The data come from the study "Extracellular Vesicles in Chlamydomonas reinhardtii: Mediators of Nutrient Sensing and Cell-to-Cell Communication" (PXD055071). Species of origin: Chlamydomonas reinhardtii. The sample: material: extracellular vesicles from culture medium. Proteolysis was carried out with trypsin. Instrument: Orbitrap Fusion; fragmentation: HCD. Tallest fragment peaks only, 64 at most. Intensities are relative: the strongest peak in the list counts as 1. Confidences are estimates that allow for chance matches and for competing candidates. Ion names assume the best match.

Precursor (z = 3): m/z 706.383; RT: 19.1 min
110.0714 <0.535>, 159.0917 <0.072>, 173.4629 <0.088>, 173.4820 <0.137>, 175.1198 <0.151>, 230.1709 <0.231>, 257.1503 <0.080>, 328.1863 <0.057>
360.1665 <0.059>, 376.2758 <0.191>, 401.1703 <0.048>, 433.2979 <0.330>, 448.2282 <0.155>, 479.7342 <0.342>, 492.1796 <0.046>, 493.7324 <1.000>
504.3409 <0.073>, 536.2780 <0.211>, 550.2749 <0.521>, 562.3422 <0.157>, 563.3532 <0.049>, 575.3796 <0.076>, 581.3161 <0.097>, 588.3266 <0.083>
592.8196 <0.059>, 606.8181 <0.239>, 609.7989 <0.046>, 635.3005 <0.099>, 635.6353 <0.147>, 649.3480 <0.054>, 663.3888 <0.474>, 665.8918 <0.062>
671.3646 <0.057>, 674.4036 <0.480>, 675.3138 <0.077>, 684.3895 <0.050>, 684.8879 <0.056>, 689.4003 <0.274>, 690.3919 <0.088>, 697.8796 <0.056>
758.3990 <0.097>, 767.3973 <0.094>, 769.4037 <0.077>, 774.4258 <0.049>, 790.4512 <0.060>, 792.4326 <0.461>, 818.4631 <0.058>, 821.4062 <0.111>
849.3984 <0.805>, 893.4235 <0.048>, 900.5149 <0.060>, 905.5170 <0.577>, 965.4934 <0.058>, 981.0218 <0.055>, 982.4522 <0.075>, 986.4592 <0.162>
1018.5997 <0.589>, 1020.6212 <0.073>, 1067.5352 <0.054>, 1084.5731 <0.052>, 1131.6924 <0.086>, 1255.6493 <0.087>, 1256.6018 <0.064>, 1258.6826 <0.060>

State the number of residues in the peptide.
It contains 15 residues.

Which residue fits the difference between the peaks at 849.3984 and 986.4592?
Gap 137.0608: histidine (H), residue mass 137.0589.

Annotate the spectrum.
Imm-H 110.0714 | intact tag 230.1709 | y1 376.2758 | y2 433.2979 | b7(2+) 493.7324 | b8(2+) 550.2749 | y3 562.3422 | b4 588.3266 | b9(2+) 606.8181 | y4 663.3888 | b5-H2O 671.3646 | b12-H2O(2+) 769.4037 | y5-H2O 774.4258 | y5 792.4326 | a6 821.4062 | b6 849.3984 | y6 905.5170 | b7 986.4592 | y7 1018.5997 | y8 1131.6924

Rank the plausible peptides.
1) (tmt)-ATGETC(cam)HIIIETEGK(tmt) | 0.99

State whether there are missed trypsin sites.
None.

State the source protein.
Ferredoxin--NADP reductase, chloroplastic (PETH, P53991), residues 87 to 101 (other genes whose proteins hold it: 2).

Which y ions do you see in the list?
y1, y2, y3, y4, y5, y6, y7 and y8.

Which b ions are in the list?
b4, b6, b7, b8 and b9.